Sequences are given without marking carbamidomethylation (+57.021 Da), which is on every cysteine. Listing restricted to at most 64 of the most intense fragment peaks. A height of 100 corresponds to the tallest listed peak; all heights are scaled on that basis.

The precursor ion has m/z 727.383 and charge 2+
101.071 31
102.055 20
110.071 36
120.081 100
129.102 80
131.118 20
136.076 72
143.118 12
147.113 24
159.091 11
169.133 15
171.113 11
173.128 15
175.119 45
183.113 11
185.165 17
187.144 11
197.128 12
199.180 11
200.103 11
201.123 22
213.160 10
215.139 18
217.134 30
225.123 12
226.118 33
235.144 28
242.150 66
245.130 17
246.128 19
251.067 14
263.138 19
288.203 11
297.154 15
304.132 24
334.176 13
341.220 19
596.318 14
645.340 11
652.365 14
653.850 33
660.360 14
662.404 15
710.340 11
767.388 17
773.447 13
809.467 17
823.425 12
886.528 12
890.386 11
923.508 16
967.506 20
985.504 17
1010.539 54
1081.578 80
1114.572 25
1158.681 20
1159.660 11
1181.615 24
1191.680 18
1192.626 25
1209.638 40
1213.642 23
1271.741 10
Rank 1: FPQASNFNFLLR
Match confidence: 99%
Formula: C69H100N18O17
Matched intensity: 35%
Observed mass: 1452.751 Da
Peak labels:
y1: 175.119
y2: 288.203
y5: 662.404
y6: 809.467
y7: 923.508
y8: 1010.539
y9: 1081.578
y10: 1209.638
y11^2+: 653.850
b2: 245.130
y10-H2O^2+: 596.318
y11-NH3^2+: 645.340
a2: 217.134
int(PQA): 297.154
Imm-Q: 101.071
Imm-F: 120.081

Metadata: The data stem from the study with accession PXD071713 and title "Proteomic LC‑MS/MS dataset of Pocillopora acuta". The biological source of the sample is Pocillopora acuta. The study asks which coral proteins change at the onset of metamorphosis, from swimming planula to the metamorphosis-committed settler (stage 4). Pools of larvae from distinct brooding Pocillopora acuta parent colonies were sampled at both stages to consider maternal carry-over effects. Sample conditions: material: whole larvae (pool of 10); time: stage 4 settler. Digested with trypsin. Precursors were fragmented using HCD; instrument: Q Exactive HF.